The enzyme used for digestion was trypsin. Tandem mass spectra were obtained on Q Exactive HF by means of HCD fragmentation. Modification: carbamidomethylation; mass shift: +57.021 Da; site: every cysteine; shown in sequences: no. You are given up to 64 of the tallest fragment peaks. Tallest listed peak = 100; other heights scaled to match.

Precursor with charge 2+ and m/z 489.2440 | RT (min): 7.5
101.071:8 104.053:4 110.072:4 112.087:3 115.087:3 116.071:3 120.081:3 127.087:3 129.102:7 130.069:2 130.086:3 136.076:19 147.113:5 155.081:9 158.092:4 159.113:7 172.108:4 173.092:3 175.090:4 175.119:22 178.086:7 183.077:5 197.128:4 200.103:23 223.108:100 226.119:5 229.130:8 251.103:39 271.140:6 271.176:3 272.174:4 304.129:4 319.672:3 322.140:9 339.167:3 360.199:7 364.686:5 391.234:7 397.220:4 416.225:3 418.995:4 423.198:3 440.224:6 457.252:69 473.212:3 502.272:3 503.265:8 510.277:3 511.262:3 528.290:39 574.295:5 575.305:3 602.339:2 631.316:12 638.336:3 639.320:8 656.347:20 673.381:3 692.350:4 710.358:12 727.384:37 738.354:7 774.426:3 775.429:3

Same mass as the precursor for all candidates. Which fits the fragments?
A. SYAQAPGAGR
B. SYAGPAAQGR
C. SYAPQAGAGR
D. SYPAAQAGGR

Option A: SYAQAPGAGR.

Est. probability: 99%
Fragment ions:
175.12: y1+ +R
360.20: y4+ +GAG
457.25: y5+ +P
229.13: y5++
528.29: y6+ +A
656.35: y7+ +Q
727.38: y8+ +A
251.10: b2+ +SY
322.14: b3+ +A
158.09: y1-NH3+
440.22: y5-NH3+
511.26: y6-NH3+
639.32: y7-NH3+
710.36: y8-NH3+
304.13: b3-H2O+
223.11: a2+
127.09: int. PG-CO
155.08: int. PG
172.11: int. AQ-CO
200.10: int. AQ
226.12: int. APG
271.14: int. AQA
101.07: Imm-Q
112.09: Imm-R-NH3
136.08: Imm-Y